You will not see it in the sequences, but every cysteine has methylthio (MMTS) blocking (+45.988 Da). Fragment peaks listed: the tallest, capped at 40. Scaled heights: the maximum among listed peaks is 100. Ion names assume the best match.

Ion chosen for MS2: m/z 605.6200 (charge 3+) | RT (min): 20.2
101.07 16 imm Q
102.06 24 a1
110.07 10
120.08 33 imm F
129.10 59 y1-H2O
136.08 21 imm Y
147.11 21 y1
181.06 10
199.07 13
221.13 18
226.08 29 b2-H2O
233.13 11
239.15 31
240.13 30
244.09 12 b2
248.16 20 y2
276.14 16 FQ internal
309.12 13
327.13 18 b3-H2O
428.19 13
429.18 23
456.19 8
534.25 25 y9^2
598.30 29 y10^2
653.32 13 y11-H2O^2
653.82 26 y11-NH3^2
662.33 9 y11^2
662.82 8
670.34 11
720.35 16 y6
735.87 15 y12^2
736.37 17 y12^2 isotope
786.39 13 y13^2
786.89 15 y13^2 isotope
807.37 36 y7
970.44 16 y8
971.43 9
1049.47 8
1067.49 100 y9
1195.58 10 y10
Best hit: ENTFQKPYSDEEVTK
Certainty: 99%
Formula: C79H119N19O30 | Monoisotopic mass: 1813.8370 Da | Cleavages seen: 10 of 14 | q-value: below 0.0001 | Source protein: NAD-dependent malic enzyme, mitochondrial (MAE1, P36013) | Protein's organism: Saccharomyces cerevisiae | Measured neutral mass: 1813.838 Da | Stretches of unproven order: E1-N2, D10-V13

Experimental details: Organism(s): Saccharomyces cerevisiae. The sample: material: mitochondria; method: Orbitrap Exploris 480, DDA positive mode. The digest was prepared with trypsin.